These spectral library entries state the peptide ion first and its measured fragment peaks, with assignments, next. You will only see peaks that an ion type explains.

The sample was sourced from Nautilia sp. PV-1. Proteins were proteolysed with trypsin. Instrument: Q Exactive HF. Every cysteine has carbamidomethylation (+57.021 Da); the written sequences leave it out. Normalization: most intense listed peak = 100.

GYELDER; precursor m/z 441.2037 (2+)
102.0553 5 <imm. E> / 136.0756 59 <imm. Y> / 158.0923 3 <y1-17> / 175.1188 20 <y1> /
193.0970 100 <a2> / 221.0917 17 <b2> / 245.0761 3 <int(DE)> / 286.1504 1 <y2-18> /
287.1346 2 <y2-17> / 304.1610 66 <y2> / 350.1343 2 <b3> / 401.1763 2 <y3-18> /
402.1604 2 <y3-17> / 419.1876 12 <y3> / 532.2716 23 <y4> / 643.3030 11 <y5-18> /
661.3139 49 <y5>
Chance of being right: 0.99

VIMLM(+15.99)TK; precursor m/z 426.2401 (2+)
129.1026 58 <y1-18> / 130.0862 6 <y1-17> / 147.1131 28 <y1> / 185.1650 100 <a2> /
213.1597 18 <b2> / 248.1607 6 <y2> / 331.1977 19 <y3-64> / 392.1672 7 <int(MLM(+15.99))> /
395.1956 19 <y3> / 444.2816 9 <y4-64> / 508.2810 18 <y4> / 575.3217 62 <y5-64> /
639.3215 63 <y5> / 688.4062 7 <y6-64> / 752.4001 6 <y6>
Chance of being right: 0.99

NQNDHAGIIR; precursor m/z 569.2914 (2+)
175.1189 51 <y1> / 226.0812 26 <b2-17> / 458.3090 65 <y4> / 503.7553 31 <y9-17^2+> /
529.3441 96 <y5> / 666.4064 100 <y6> / 895.4754 54 <y8>
Chance of being right: 0.99

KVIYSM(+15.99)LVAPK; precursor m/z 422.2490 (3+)
129.1021 73 <y1-18> / 130.0862 20 <y1-17> / 136.0755 48 <imm. Y> / 147.1125 31 <y1> /
211.1437 19 <b2-17> / 226.1544 9 <y2-18> / 244.1649 100 <y2> / 268.1645 6 <int(VAP)> /
315.2020 47 <y3> / 360.6911 5 <b6-18^2+> / 414.2673 28 <y4> / 504.3170 5 <b4> /
527.3547 22 <y5> / 573.3377 27 <b5-18> / 591.3438 6 <b5> / 860.4873 7 <y8-64>
Chance of being right: 0.99

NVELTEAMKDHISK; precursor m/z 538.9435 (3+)
102.0551 4 <imm. E> / 129.1022 20 <y1-18> / 130.0862 6 <y1-17> / 147.1125 11 <y1> /
186.1234 100 <a2> / 197.0912 5 <b2-17> / 197.1281 6 <int(LT-18)> / 214.1182 16 <b2> /
215.1390 22 <int(LT)> / 216.1337 5 <y2-18> / 231.0971 6 <int(TE)> / 234.1443 33 <y2> /
243.1339 6 <int(EL)> / 302.1331 5 <int(TEA)> / 465.2461 5 <y8^2+> / 484.2860 13 <y4> /
520.7614 4 <y9-18^2+> / 580.2901 19 <y10^2+> / 599.3135 12 <y5> / 627.8276 4 <y11-18^2+> /
636.8318 22 <y11^2+> / 692.3491 22 <y12-18^2+> / 701.3544 23 <y12^2+> / 727.4075 19 <y6> /
858.4512 6 <y7> / 911.4782 4 <y8-18> / 929.4877 21 <y8> / 1058.5234 6 <y9> /
1159.5750 6 <y10>
Chance of being right: 0.99

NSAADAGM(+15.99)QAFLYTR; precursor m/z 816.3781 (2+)
175.1187 74 <y1> / 202.0819 71 <b2> / 256.0923 56 <b3-17> / 273.1182 88 <b3> /
276.1649 73 <y2> / 439.2291 100 <y3> / 552.3118 87 <y4> / 699.3797 79 <y5> /
770.4180 64 <y6> / 898.4785 76 <y7> / 1038.5394 82 <y9-64> / 1102.5299 81 <y9> /
1224.5913 84 <y11-64>
Chance of being right: 0.99